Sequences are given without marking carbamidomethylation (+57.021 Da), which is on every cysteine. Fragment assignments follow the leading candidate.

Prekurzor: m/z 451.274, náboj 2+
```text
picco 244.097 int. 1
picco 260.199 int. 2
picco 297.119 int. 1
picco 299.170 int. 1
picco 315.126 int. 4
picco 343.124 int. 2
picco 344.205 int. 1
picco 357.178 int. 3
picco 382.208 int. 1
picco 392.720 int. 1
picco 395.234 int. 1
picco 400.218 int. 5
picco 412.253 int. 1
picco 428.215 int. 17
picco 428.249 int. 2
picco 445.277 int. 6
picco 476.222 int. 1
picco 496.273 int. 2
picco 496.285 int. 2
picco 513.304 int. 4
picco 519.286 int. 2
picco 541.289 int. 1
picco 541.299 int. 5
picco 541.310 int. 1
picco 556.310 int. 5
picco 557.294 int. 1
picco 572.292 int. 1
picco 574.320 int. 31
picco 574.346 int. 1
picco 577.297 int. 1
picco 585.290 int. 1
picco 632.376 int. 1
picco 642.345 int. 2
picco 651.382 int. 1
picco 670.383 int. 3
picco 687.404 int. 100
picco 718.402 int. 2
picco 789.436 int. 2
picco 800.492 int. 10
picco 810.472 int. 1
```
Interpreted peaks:
260.20: y2 +IK
445.28: y4 +NA
574.32: y5 +E
687.40: y6 +L
344.21: y6 2+
800.49: y7 +L
642.35: b6
428.25: y4-NH3
556.31: y5-H2O
557.29: y5-NH3
670.38: y6-NH3
299.17: int NAI
357.18: int LEN
428.22: int LENA
ID: TLLENAIK
Match probability: 99%
Modifications: none | Monoisotopic mass: 900.5280 Da | Bonds covered: 5 of 7 | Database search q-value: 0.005 | Order not shown by the fragments: N5-A6, I7-K8

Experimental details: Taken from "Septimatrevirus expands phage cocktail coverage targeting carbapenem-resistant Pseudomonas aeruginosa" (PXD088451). The protease here was trypsin. Instrument: timsTOF HT.